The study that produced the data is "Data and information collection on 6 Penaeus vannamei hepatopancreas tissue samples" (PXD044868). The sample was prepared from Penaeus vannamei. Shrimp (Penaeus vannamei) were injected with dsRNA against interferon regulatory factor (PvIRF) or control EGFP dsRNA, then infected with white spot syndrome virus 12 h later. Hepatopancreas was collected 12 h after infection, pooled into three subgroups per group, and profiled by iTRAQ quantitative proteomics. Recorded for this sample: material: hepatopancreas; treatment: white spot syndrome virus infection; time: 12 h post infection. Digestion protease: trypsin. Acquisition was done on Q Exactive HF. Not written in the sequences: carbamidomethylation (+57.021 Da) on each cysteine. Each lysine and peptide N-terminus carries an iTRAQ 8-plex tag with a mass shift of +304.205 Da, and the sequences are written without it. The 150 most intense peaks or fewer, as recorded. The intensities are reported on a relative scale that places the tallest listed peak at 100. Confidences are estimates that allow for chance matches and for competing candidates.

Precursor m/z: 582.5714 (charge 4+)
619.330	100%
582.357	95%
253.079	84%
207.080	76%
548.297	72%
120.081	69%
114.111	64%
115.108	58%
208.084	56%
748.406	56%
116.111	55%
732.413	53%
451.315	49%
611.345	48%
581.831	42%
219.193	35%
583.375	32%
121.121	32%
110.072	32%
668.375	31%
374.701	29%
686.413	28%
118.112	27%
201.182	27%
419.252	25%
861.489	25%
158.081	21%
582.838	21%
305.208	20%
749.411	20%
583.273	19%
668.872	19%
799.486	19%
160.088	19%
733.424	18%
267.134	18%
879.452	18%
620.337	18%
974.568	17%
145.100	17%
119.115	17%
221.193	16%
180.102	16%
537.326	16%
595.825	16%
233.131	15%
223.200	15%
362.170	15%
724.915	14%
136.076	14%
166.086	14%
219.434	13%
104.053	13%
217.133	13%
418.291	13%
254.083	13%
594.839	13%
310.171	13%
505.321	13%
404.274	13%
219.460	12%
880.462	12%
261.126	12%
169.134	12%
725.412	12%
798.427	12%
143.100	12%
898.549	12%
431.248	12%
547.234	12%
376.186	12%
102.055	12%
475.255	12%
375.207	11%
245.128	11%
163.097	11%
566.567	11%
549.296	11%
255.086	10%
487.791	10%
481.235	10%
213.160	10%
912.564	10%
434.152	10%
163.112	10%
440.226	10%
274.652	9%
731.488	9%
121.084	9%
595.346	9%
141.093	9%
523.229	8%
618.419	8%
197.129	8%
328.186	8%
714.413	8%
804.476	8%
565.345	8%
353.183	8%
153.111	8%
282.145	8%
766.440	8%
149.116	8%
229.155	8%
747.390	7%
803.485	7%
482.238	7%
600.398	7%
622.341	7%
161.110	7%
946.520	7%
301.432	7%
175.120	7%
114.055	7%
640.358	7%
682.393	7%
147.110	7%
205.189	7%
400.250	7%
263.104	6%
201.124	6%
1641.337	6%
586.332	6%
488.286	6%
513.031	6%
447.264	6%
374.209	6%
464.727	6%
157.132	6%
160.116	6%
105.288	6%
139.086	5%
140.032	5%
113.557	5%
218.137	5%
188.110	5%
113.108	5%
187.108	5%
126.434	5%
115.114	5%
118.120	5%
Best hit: NEALM[Oxidation]LFDVLIHCK
Probability: 0.99
Modifications: oxidation on M5
Backbone bonds with an ion: 13 of 13
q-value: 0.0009
Order taken from the database: none
Peak identities: 102.055: imm. E | 104.053: imm. M | 110.072: imm. H | 113.108: reporter | 114.111: reporter | 115.108: reporter | 115.114: reporter | 116.111: reporter | 118.112: reporter | 118.120: reporter | 119.115: reporter | 121.121: reporter | 328.186: internal-DVL | 362.170: internal-FDV | 374.209: internal-LM[Oxidation]L | 374.701: y(3)(2+) | 376.186: internal-LFD | 419.252: b(1) | 431.248: y(4)(2+) | 451.315: y(1) | 475.255: internal-LFDV | 487.791: y(5)(2+) | 537.326: y(6)(2+) | 548.297: b(2) | 549.296: b(2) M+1 | 586.332: y(7)-NH3(2+) | 594.839: y(7)(2+) | 595.346: y(7)(2+) M+1 | 611.345: y(2) | 619.330: b(3) | 620.337: b(3) M+1 | 668.375: y(8)(2+) | 668.872: y(8)(2+) M+1 | 714.413: b(4)-H2O | 724.915: y(9)(2+) | 725.412: y(9)(2+) M+1 | 732.413: b(4) | 748.406: y(3) | 749.411: y(3) M+1 | 798.427: y(10)(2+) | 861.489: y(4) | 879.452: b(5) | 880.462: b(5) M+1 | 974.568: y(5)